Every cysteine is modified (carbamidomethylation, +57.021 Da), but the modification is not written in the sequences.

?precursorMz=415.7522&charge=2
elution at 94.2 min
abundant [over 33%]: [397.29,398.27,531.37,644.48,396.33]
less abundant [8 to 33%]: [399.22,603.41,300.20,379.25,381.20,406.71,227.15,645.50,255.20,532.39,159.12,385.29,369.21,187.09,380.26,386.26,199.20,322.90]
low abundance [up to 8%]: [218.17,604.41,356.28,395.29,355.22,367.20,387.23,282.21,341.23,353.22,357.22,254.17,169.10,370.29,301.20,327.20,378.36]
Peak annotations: y2 +AK 218.17 | y5 +LSL 531.37 | y6 +L 644.48 | y6++ 322.90 | b2 +N(deam)A 187.09 | b3 +L 300.20 | b2-H2O 169.10 | b3-H2O 282.21 | b4-H2O 395.29 | a2 159.12 | a4 385.29 | prec-H2O++ 406.71 | y5 M+1 532.39 | y6 M+1 645.50
Putative peptide: N(deam)ALLSLAK
Reliability: 0.25
Observed mass: 829.490 Da

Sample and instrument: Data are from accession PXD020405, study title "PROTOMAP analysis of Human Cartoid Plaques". Sample origin: Homo sapiens. Recorded for this sample: material: carotid atherosclerotic plaque tissue; clinical group: carotid atherosclerosis; method: SDS-PAGE in-gel tryptic digest, label-free LC-MS/MS; fraction: gel band 15. Proteins were cut into peptides with trypsin. The technique used to fragment the peptides was CID. Fragment m/z values are accurate only to about 0.5.